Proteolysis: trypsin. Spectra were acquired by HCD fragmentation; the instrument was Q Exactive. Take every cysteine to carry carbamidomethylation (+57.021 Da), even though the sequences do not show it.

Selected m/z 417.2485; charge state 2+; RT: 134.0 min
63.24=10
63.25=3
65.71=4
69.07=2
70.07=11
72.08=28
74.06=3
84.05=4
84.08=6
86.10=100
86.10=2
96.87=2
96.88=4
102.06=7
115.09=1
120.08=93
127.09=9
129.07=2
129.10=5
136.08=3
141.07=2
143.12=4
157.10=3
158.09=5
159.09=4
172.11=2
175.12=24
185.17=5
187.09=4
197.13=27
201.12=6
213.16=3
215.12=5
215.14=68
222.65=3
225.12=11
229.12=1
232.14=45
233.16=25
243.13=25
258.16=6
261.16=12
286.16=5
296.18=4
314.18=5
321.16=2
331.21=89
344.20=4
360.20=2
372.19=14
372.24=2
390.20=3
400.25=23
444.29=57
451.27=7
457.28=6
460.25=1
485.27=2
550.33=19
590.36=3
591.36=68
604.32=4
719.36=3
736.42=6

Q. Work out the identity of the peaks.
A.
y1	175.12
y3	331.21
y4	444.29
y4(2+)	222.65
y5	591.36
y5(2+)	296.18
b2	243.13
b3	390.20
y1-NH3	158.09
y3-NH3	314.18
b2-H2O	225.12
b3-H2O	372.19
b4-H2O	485.27
a1	102.06
a2	215.14
internal-GV-CO	129.10
internal-GV	157.10
internal-IF-CO	233.16
internal-IF	261.16
immonium V	72.08
immonium E-H2O	84.05
immonium L/I	86.10
immonium F	120.08

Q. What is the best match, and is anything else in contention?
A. EIFIGVR
Probability: 85%
Could also be: none of these - 15%

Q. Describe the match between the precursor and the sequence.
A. theoretical_mz=417.2476; error=+2.1 ppm.